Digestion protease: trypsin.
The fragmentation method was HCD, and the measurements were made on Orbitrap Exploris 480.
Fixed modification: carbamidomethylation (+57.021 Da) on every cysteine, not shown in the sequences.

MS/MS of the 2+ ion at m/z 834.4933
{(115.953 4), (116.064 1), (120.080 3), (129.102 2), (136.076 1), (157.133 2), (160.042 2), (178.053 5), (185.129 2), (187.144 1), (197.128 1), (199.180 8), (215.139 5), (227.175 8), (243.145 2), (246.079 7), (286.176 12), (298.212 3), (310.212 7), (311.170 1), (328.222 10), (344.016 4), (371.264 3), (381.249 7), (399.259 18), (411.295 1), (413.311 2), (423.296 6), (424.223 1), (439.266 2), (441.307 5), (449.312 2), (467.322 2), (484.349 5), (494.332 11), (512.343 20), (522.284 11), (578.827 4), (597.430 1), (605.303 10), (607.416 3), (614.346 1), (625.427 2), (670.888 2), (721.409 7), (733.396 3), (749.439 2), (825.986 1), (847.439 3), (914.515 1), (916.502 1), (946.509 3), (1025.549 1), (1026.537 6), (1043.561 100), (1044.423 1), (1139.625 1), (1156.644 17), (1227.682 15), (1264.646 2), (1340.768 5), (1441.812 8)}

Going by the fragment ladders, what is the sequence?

Since the precursor at m/z 834.4933 has charge 2+, its neutral mass is 1666.972 Da.

y series, reading in from the C-terminus, initial value water plus a proton (19.018):
y? 605.303: +586.285 = a gap, not read here
y? 733.396: +128.093 = K
y? 847.439: +114.043 = N
y? 946.509: +99.070 = V
y? 1043.561: +97.052 = P
y? 1156.644: +113.083 = L/I
y? 1227.682: +71.038 = A
y? 1340.768: +113.086 = L/I
y? 1441.812: +101.044 = T
Step from the last y ion to MH+: 226.17 = tentatively L/I + L/I

b series | from N-terminus | start H+ (1.007):
b2 227.175: +226.168 = tentatively L/I + L/I
b3 328.222: +101.047 = T
b4 441.307: +113.085 = L/I
b5 512.343: +71.036 = A
b6 625.427: +113.084 = L/I

These singly charged ions give only part of the sequence: <gap 226.168>TLALPVNK<gap 586.285>. Mass does not tell L from I, so L stands for either.

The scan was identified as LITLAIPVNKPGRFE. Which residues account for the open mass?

LI weighs 226.168, for the gap of 226.168.
PGRFE weighs 586.286, for the gap of 586.285.
The whole peptide comes to 1666.977 Da, against 1666.972 measured.

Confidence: confident
Peak labels:
120.080	imm. F
157.133	LA-CO internal
185.129	LA internal
187.144	IT-CO internal
197.128	PV internal
199.180	a2
215.139	IT internal
227.175	b2
243.145	NK internal
286.176	TLA internal
298.212	LAI internal
310.212	b3-H2O
311.170	PVN internal
328.222	b3
381.249	AIPV internal
399.259	ITLA internal
413.311	a4
423.296	b4-H2O
424.223	y7++
439.266	PVNK internal
441.307	b4
484.349	a5
494.332	b5-H2O
512.343	b5
522.284	y9++
578.827	y10++
597.430	a6
605.303	y5
607.416	b6-H2O
614.346	y11++
625.427	b6
670.888	y12++
721.409	y13++
733.396	y6
825.986	p-NH3++
847.439	y7
946.509	y8
1025.549	y9-H2O
1026.537	y9-NH3
1043.561	y9
1139.625	y10-NH3
1156.644	y10
1227.682	y11
1340.768	y12
1441.812	y13